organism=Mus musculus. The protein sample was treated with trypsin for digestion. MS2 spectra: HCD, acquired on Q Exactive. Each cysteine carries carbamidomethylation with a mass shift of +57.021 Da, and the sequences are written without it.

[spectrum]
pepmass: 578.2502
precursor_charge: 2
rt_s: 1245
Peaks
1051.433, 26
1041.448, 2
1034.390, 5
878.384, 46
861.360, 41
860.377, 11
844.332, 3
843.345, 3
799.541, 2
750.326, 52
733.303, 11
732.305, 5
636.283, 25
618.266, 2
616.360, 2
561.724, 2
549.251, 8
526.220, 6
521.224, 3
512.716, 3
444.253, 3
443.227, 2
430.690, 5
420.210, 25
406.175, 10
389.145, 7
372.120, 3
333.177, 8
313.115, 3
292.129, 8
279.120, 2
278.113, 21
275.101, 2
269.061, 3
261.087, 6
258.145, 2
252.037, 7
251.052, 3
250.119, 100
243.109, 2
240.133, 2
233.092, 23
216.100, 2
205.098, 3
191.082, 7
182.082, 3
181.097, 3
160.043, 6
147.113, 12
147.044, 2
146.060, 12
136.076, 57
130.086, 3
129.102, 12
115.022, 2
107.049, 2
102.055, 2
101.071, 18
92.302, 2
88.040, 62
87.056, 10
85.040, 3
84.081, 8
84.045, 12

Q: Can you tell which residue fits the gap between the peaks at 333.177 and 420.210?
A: With a residue mass of 87.032, serine (S) matches the gap of 87.033.

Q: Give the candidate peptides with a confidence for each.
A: NYQNSESGEK
Confidence: 99%
Other possibilities: none in contention

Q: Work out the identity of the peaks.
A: y1 147.113, y3 333.177, y4 420.210, y5 549.251, y6 636.283, y7 750.326, y8 878.384, y9 1041.448, y9++ 521.224, b2 278.113, b3 406.175, y1-H2O 129.102, y1-NH3 130.086, y2-H2O 258.145, y6-H2O 618.266, y7-NH3 733.303, y8-H2O 860.377, y8-NH3 861.360, y8-H2O++ 430.690, y9-NH3++ 512.716, b2-NH3 261.087, b3-NH3 389.145, a1 87.056, a2 250.119, QN internal 243.109, YQ internal 292.129, immonium E-H2O 84.045, immonium K-NH3 84.081, immonium Q 101.071, immonium E 102.055, immonium Y 136.076

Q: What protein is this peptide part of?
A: Y-box-binding protein 1 (Ybx1, P62960), residues 159 to 168.

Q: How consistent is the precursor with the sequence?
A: Calculated m/z 578.2493 implies an error of +1.6 ppm.

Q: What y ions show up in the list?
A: y1, y3, y4, y5, y6, y7, y8 and y9.